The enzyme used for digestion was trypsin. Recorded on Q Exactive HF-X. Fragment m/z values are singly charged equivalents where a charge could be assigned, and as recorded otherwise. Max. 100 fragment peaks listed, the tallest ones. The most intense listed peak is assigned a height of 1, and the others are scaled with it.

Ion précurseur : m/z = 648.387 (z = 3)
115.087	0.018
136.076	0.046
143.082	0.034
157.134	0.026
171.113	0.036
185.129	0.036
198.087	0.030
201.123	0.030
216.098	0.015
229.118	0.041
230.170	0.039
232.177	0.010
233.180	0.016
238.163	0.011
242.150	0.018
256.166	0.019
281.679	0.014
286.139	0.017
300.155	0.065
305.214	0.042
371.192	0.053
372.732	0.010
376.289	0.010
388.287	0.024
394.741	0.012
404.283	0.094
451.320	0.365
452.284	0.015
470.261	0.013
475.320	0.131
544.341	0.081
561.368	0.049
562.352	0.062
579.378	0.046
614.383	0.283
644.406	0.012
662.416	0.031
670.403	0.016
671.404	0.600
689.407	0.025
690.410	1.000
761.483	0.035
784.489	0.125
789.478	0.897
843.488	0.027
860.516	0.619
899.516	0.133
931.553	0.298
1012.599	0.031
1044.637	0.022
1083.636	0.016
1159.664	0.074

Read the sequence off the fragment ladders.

Precursor m/z 648.387 at 3+ works out to 1942.139 Da neutral mass.

We read the y series from the C-terminus, starting from water plus a proton (19.018):
y1 451.320: +432.302 = K(+304.21)
y2 614.383: +163.063 = Y
y3 671.404: +57.021 = G
y4 784.489: +113.085 = L/I
y5 899.516: +115.027 = D
y6 1012.599: +113.083 = L/I
y7 1083.636: +71.037 = A
Step from the final y ion to the whole peptide (MH+): 859.51 = residues left unassigned

Start at 1.007 (a proton) and follow the b series from the N-terminus:
b1 404.283: +403.276 = V with the terminal +304.21
b2 475.320: +71.037 = A
b3 562.352: +87.032 = S
b4 690.410: +128.058 = Q
b5 789.478: +99.068 = V
b6 860.516: +71.038 = A
b7 931.553: +71.037 = A
b8 1044.637: +113.084 = L/I
b9 1159.664: +115.027 = D

With a calculated mass of 1942.138 Da, [TMTpro]-VASQVAALDLGYK[TMTpro] is the matched peptide. The ladders do not distinguish L from I.

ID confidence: very high
Annotation: {"690.410": "b4", "789.478": "b5", "860.516": "b6", "671.404": "y3", "451.320": "y1", "931.553": "b7", "614.383": "y2", "899.516": "y5", "475.320": "b2", "784.489": "y4", "404.283": "b1", "544.341": "b3-18", "1159.664": "b9", "300.155": "internal ALD", "562.352": "b3", "371.192": "internal AALD", "136.076": "imm Y", "305.214": "tag ion", "229.118": "internal LD", "171.113": "internal VA", "185.129": "internal AL", "761.483": "a5", "143.082": "internal AA", "662.416": "a4", "1012.599": "y6", "198.087": "internal SQ-18", "201.123": "internal LD-28", "843.488": "b6-17", "157.134": "internal AL-28", "1044.637": "b8", "256.166": "internal AAL", "115.087": "internal AA-28", "242.150": "internal VAA", "286.139": "internal DLG", "1083.636": "y7", "216.098": "internal SQ", "376.289": "a1"}